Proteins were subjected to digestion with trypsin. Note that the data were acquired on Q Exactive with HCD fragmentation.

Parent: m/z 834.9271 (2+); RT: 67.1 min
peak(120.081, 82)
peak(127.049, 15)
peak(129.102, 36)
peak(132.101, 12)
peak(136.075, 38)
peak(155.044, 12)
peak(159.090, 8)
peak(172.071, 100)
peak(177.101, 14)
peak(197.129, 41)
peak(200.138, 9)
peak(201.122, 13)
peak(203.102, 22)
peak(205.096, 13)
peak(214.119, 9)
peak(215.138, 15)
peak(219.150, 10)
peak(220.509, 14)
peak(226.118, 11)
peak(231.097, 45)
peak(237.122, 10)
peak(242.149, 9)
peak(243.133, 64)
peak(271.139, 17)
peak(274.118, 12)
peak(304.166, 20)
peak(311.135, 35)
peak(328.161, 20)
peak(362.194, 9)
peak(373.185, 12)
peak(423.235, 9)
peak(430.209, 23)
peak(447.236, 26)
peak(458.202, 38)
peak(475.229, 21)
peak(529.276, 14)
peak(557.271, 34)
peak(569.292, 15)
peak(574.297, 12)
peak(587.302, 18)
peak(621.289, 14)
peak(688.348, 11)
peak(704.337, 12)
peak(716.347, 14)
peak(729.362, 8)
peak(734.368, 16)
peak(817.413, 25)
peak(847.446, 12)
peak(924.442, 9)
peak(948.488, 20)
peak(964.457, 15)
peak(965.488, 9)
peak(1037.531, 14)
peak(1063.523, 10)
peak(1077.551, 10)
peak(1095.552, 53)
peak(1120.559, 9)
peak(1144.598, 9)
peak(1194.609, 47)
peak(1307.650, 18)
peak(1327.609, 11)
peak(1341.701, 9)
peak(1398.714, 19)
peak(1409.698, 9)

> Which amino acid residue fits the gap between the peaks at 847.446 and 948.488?
Between the peaks lies a gap of 101.042, matching threonine (T), for which the residue mass is 101.048.

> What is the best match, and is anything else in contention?
GNVGFVFTKEDLTEI
Chance of being right: 0.99

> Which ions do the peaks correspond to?
132.101 y1 +I, 362.194 y3 +TE, 847.446 y7, 948.488 y8 +T, 1095.552 y9 +F, 1194.609 y10 +V, 1341.701 y11 +F, 1398.714 y12 +G, 172.071 b2 +GN, 271.139 b3 +V, 328.161 b4 +G, 475.229 b5 +F, 574.297 b6 +V, 1307.650 b12, 243.133 y2-H2O, 1077.551 y9-H2O, 155.044 b2-NH3, 311.135 b4-NH3, 458.202 b5-NH3, 557.271 b6-NH3, 704.337 b7-NH3, 447.236 a5, 177.101 internal-GF-CO, 197.129 internal-LT-H2O, 203.102 internal-TE-CO, 205.096 internal-GF, 214.119 internal-NV, 215.138 internal-LT, 231.097 internal-TE, 304.166 internal-VGF, 120.081 F immonium

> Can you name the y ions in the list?
y1, y3, y7, y8, y9, y10, y11 and y12.

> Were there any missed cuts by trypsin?
missed=1; after K9.